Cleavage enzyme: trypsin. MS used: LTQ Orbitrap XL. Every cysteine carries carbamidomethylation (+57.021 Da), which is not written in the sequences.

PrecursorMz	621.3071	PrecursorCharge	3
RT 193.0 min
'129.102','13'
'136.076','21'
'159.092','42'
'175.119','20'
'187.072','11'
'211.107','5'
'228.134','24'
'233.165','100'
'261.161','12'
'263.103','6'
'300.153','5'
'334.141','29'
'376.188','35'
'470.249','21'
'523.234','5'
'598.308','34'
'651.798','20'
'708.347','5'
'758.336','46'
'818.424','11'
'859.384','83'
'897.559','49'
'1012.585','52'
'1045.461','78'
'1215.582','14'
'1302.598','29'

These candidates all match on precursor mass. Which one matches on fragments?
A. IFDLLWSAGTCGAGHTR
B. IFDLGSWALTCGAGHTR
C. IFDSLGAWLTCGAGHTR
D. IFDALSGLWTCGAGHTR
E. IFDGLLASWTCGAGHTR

Option D. The b and y ions that match come to 7 for A, 7 for B, 7 for C, 13 for D and 9 for E.

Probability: 0.99
Peak labels: 159.092 (imm W), 175.119 (y1), 187.072 (DA internal), 233.165 (a2), 261.161 (b2), 263.103 (FD internal), 300.153 (DAL internal), 334.141 (FDA internal), 376.188 (b3), 470.249 (y4), 523.234 (y9++), 598.308 (y6), 651.798 (y12++), 708.347 (y13++), 758.336 (y7), 859.384 (y8), 1045.461 (y9), 1215.582 (y11), 1302.598 (y12)